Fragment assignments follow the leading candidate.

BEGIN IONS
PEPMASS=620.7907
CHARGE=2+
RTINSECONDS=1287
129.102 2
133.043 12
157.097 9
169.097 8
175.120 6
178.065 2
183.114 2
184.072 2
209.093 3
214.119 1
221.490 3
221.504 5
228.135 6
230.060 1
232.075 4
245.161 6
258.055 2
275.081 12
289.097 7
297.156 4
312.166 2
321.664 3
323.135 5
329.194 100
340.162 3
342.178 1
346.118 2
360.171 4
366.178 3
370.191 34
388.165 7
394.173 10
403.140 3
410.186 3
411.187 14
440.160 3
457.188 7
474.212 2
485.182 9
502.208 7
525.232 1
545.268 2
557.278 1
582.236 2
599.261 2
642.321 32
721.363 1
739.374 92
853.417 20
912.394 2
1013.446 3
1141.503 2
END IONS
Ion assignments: 175.120 [y1] | 329.194 [y3] | 545.268 [y5] | 642.321 [y6] | 321.664 [y6²⁺] | 739.374 [y7] | 370.191 [y7²⁺] | 853.417 [y8] | 1013.446 [y9] | 1141.503 [y11] | 157.097 [b2] | 228.135 [b3] | 388.165 [b4] | 502.208 [b5] | 599.261 [b6] | 912.394 [b9] | 312.166 [y3-NH3] | 721.363 [y7-H2O] | 485.182 [b5-NH3] | 582.236 [b6-NH3] | 129.102 [a2] | 360.171 [a4] | 474.212 [a5] | 232.075 [int AC(cam)] | 275.081 [int C(cam)N] | 289.097 [int GAC(cam)] | 346.118 [int AC(cam)N] | 403.140 [int GAC(cam)N] | 411.187 [int PPTD] | 133.043 [C(cam) immonium]
Top hit: VGAC(cam)NPPTDPGR
Reliability: secure
Monoisotopic mass: 1239.5666 Da | Bond coverage: 9 of 11 | From protein: Cytoplasmic dynein 1 heavy chain 1 (DYNC1H1, Q14204) | Location: 2709-2720 | Neutral mass: 1239.567 Da

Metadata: The sample under study is from Homo sapiens. Sample details: material: bladder tissue; method: LC-MS/MS, Q Exactive HF. Fragmentation was done with HCD.